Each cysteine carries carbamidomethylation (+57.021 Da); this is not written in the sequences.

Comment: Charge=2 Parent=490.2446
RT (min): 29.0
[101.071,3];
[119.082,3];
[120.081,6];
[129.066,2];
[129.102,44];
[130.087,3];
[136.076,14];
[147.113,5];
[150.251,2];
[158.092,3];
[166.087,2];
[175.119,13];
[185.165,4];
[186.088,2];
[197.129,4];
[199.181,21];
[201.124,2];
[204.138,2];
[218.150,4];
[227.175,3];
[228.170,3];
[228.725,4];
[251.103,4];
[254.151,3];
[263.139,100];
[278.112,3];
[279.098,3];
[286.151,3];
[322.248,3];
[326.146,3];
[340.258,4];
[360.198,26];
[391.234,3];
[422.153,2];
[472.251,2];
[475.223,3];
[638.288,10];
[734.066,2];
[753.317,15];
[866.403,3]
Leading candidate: LIDYDGQR - 0.99
Modifications: none
Molecular formula: C42H66N12O15
Theoretical neutral mass: 978.4771 Da
Precursor error: -2.5 ppm
Share of listed intensity explained: 34%
Backbone bonds with an ion: 6 of 7
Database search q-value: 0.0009
Protein match: Amphiphysin (Amph, Q7KLE5)
Location: 142-149
Measured neutral mass: 978.475 Da
Residues whose order the peaks leave open: G6-Q7
Assignments:
mz,ion
101.071,imm(Q)
136.076,imm(Y)
158.092,y1-NH3
175.119,y1
199.181,a2
227.175,b2
286.151,y2-NH3
360.198,y3
475.223,y4
638.288,y5
753.317,y6
866.403,y7

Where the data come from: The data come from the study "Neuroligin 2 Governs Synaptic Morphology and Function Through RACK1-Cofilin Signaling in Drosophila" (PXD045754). Source organism: Drosophila melanogaster. Experimental condition: extract: affinity pull-down. Protease: trypsin. Precursors were fragmented using HCD; instrument: Q Exactive.